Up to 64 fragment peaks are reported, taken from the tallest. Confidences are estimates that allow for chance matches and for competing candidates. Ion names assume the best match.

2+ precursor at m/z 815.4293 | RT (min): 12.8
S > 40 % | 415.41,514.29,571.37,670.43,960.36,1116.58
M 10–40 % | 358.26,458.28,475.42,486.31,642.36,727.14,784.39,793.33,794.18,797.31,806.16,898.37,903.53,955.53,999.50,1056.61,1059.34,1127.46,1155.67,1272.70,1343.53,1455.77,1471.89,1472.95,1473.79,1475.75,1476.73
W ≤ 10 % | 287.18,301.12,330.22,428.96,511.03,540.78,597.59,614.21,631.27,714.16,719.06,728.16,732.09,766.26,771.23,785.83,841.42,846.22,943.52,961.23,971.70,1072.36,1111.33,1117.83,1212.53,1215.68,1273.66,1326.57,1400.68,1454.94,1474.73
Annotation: 1116.58 -> y14; 960.36 -> y12; 514.29 -> b4; 571.37 -> b5; 415.41 -> b3; 670.43 -> b6; 486.31 -> a4; 1155.67 -> b13; 642.36 -> a6; 999.50 -> b11; 1455.77 -> b17; 1272.70 -> y16; 358.26 -> b2; 784.39 -> b8; 903.53 -> y11; 458.28 -> y5-17; 475.42 -> y5; 1056.61 -> b12; 961.23 -> y12 13C; 631.27 -> y7; 1273.66 -> y16 13C; 1215.68 -> y15; 1212.53 -> b14; 330.22 -> a2; 943.52 -> y12-17; 841.42 -> b9
Best hit: (+229.16)-GAGVGVGGGGTGVGGGER
ID confidence: very strong
Other possibilities: none close
PTMs: a TMT 6/10/11-plex tag on the N-terminus
Molecular formula: C63[13C]4H113N22[15N]O24
Calculated monoisotopic mass: 1628.8433 Da
Intensity explained: 61%
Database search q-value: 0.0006
Protein: OTU domain-containing protein 5 (Otud5, Q3U2S4)
Protein positions: 33-50
Species: Mus musculus
Order taken from the database: G1-A2, G10-T11, G15-E17

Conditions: Organisms in this study: Homo sapiens and Mus musculus. The sample: material: sorted blood reticulocytes; method: TMT multiplexed, SPS-MS3 with FAIMS; fraction: BPRP fraction 10. The protein sample was treated with trypsin for digestion. These are CID spectra. Expect fragment mass errors of up to 0.5 m/z.